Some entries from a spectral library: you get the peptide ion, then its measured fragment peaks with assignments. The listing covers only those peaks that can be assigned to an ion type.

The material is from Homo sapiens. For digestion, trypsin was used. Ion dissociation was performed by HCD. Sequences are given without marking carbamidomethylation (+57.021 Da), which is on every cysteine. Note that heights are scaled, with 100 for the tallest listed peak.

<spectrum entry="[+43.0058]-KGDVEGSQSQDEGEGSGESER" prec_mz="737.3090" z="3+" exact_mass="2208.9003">
<mz>721.310 907.374 577.257 1151.444 664.289 327.129 391.193 1036.417 850.353 572.271 443.224 216.098 175.119 245.076 331.124 344.157 555.242 187.071 415.230 827.359 889.361 1018.405 520.237 426.195 1367.531 1366.527 244.092 731.297 703.294 198.087 457.205 629.284 1133.435 302.099 199.071 304.162 1279.500 698.310 716.317 460.167 217.082 612.261 227.066 358.664 826.369 349.659 914.386 913.404 832.343 313.113 212.103</mz>
<intensity>100 65 34 33 25 21 19 18 18 14 13 12 11 11 10 10 10 9 8 8 8 8 7 7 7 7 6 6 6 6 6 6 5 5 5 5 5 5 4 4 4 4 4 4 4 4 4 3 2 2 2</intensity>
<ann>"y7" "y9" "y5" "y11" "y6" "b3-NH3" "y3" "y10" "y8" "b5" "b4" "int(SQ)" "y1" "int(DE)" "int(SQD)" "b3" "b5-NH3" "int(EG)" "a4" "b8-NH3" "y9-H2O" "b20^2" "y4" "b4-NH3" "y13 13C" "y13" "int(QD)" "parent-H2O^3" "y7-H2O" "int(SQ-H2O)" "b9-H2O^2" "b6" "y11-H2O" "int(DEG)" "int(ES-H2O)" "y2" "y12" "b7-H2O" "b7" "int(SQDE)" "int(ES)" "b6-NH3" "int(DE-H2O)" "b7^2" "b8-H2O" "b7-H2O^2" "b9-NH3" "b9-H2O" "y8-H2O" "int(SQD-H2O)" "b2-NH3"</ann>
</spectrum>
Estimated probability: 0.99